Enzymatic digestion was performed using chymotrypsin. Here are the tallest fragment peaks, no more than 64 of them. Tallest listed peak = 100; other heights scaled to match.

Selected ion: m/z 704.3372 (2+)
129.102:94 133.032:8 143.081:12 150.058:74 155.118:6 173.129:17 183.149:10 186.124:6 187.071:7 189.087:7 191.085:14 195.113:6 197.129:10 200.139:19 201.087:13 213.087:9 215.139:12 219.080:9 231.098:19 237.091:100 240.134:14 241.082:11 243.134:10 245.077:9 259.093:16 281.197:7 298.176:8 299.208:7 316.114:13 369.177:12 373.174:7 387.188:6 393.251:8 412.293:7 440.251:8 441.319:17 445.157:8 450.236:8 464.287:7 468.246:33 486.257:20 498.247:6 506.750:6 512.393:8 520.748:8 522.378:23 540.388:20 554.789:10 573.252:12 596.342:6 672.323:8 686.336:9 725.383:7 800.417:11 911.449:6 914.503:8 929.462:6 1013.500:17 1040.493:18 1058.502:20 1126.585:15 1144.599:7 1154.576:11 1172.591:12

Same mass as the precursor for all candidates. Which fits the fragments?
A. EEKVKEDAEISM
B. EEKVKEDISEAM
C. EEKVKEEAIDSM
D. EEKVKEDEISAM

A, which is EEKVKEDAEISM. b and y ions matched to peaks: 7 for A, 4 for B, 5 for C and 4 for D.

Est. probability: 0.99
Matched peaks: y1 = 150.06, DA internal = 187.07, AE internal = 201.09, EI-CO internal = 215.14, y2-H2O = 219.08, a2 = 231.10, y2 = 237.09, b2-H2O = 241.08, EI internal = 243.13, ED internal = 245.08, b2 = 259.09, EDA internal = 316.11, b3-H2O = 369.18, KED internal = 373.17, b3 = 387.19, EDAE internal = 445.16, b4-H2O = 468.25, b4 = 486.26, b9-H2O++ = 520.75, b5-H2O = 596.34, b6-H2O = 725.38, b8-H2O = 911.45, b8 = 929.46, b9-H2O = 1040.49, b9 = 1058.50